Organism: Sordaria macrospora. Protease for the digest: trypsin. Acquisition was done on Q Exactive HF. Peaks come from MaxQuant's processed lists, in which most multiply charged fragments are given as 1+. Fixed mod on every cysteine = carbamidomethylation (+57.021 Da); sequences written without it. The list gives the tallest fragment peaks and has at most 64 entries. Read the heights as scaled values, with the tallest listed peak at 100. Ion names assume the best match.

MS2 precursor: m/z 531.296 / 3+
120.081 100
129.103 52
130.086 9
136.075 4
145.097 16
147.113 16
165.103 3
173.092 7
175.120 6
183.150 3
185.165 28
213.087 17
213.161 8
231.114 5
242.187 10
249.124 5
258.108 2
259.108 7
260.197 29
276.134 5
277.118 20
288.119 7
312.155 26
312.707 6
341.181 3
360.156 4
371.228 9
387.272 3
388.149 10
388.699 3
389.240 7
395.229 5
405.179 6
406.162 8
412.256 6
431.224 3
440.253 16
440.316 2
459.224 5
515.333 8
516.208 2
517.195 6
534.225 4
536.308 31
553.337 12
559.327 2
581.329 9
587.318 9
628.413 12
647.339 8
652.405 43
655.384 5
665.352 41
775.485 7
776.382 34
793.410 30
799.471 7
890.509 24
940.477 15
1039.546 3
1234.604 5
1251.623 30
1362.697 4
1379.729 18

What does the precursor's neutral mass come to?
1590.866 Da, where the mass equals 3 times (m/z − 1.00728).

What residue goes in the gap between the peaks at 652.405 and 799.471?
The gap comes to 147.066. The residue that fits is phenylalanine (F), residue mass 147.068.

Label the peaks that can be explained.
120.081 is imm F, 129.103 is y1-H2O, 652.405 is b6, 665.352 is y5, 776.382 is y6-NH3, 536.308 is y4, 1251.623 is y10, 793.410 is y6, 260.197 is y2, 185.165 is a2, 312.155 is internal-PDV, 277.118 is internal-EF, 1379.729 is y11, 213.087 is internal-PD, 147.113 is y1, 440.253 is internal-KPDV, 940.477 is y7, 553.337 is b5, 242.187 is y2-H2O, 388.149 is internal-EFE-H2O, 130.086 is y1-NH3, 371.228 is y3-H2O, 213.161 is b2, 647.339 is y5-H2O, 406.162 is internal-EFE, 259.108 is internal-EF-H2O, 799.471 is b7, 389.240 is y3, 405.179 is internal-FQE, 459.224 is internal-PDVF, 276.134 is internal-FQ, 249.124 is internal-EF-CO, 1234.604 is y10-NH3, 1362.697 is y11-NH3, 1039.546 is y8, 388.699 is y6-NH3^2, 341.181 is internal-KPD, 258.108 is internal-QE

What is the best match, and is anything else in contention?
VLKPDVFQEFELK (0.99)

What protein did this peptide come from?
NADH-cytochrome b5 reductase (SMACR_08879, A0A8S9A0G8), residues 57 to 69.

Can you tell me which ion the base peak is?
m/z 120.081 corresponds to imm F, i.e. the immonium ion of phenylalanine.

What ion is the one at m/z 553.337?
The annotation at m/z 553.337 is b5, which stands for the first 5 residues (VLKPD), charge 1+.

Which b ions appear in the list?
b2, b5, b6 and b7.